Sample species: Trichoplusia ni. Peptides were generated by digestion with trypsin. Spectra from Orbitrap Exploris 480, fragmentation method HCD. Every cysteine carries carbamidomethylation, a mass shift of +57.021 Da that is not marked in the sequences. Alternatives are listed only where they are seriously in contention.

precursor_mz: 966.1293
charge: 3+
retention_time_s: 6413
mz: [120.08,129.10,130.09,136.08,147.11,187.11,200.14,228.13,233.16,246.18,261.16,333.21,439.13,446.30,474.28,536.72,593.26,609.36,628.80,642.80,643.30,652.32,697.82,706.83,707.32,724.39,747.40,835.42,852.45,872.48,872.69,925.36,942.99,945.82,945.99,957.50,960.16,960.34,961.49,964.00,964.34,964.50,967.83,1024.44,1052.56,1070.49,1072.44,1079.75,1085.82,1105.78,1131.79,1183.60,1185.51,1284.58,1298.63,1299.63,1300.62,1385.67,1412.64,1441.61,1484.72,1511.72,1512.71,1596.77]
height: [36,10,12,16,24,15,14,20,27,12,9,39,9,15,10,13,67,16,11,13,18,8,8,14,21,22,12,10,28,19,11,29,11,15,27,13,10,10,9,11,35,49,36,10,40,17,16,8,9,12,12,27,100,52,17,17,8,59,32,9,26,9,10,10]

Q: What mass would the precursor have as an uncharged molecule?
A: By the relation M = (m/z − 1.00728) × 3, M is 2895.366 Da.

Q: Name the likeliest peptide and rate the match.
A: LFGRWSCYDVQVSDMSLQDYISVK [99%]

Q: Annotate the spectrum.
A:
  1185.51 b9
  593.26 b9²⁺
  1385.67 y12
  1284.58 b10
  1052.56 y9
  333.21 y3
  120.08 immonium F
  1412.64 b11
  852.45 y7
  1183.60 y10
  233.16 a2
  1484.72 y13
  147.11 y1
  724.39 y6
  228.13 int(VQ)
  643.30 b10²⁺+i
  1299.63 y11+i
  1070.49 b8
  1298.63 y11
  609.36 y5
  136.08 immonium Y
  446.30 y4
  187.11 int(VS)
  200.14 int(VQ-CO)
  706.83 b11²⁺
  642.80 b10²⁺
  747.40 b6
  246.18 y2
  130.09 y1-NH3
  129.10 y1-H2O
  474.28 b4
  835.42 y7-NH3
  439.13 int(CYD)
  1511.72 b12
  261.16 b2
  697.82 b11-H2O²⁺

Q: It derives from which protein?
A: Ribosomal protein S5 (LOC113492600, Q4VM05), residues 34 to 57; number of other genes with the same peptide: 1.